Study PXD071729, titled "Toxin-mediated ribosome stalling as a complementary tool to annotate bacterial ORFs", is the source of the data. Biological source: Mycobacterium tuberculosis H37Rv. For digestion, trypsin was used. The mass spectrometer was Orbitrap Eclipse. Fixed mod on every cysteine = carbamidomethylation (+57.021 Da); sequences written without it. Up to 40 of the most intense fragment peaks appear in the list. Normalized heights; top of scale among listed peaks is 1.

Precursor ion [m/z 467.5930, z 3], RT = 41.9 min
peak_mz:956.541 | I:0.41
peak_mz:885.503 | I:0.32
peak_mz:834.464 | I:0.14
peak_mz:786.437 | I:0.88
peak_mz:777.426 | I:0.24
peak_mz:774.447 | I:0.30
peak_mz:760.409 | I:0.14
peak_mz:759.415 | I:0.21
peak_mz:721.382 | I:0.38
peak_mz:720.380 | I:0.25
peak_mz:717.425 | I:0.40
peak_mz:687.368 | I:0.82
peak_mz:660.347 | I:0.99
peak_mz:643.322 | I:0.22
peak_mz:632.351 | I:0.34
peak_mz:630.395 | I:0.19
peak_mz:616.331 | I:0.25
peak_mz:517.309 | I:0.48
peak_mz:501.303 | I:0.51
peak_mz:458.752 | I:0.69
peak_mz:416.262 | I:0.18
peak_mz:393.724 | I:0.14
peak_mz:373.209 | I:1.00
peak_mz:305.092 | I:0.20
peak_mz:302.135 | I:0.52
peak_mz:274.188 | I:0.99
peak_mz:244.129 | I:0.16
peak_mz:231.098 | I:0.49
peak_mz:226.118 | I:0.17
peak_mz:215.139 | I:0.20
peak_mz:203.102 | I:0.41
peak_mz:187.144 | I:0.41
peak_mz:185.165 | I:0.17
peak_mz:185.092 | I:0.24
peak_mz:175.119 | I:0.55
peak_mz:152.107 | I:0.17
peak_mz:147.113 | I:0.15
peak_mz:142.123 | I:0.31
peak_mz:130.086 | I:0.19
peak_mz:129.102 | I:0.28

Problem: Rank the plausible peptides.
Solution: LTTEAVVADKPEK
Match probability: 99%
Runners-up: -

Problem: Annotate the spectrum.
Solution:
* 129.102 = y1-H2O
* 130.086 = y1-NH3
* 147.113 = y1
* 187.144 = a2
* 215.139 = b2
* 302.135 = internal-TEA
* 373.209 = y3
* 393.724 = y7^2
* 501.303 = y4
* 616.331 = y5
* 687.368 = y6
* 786.437 = y7
* 885.503 = y8
* 956.541 = y9

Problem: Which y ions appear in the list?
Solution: y1, y3, y4, y5, y6, y7, y8 and y9.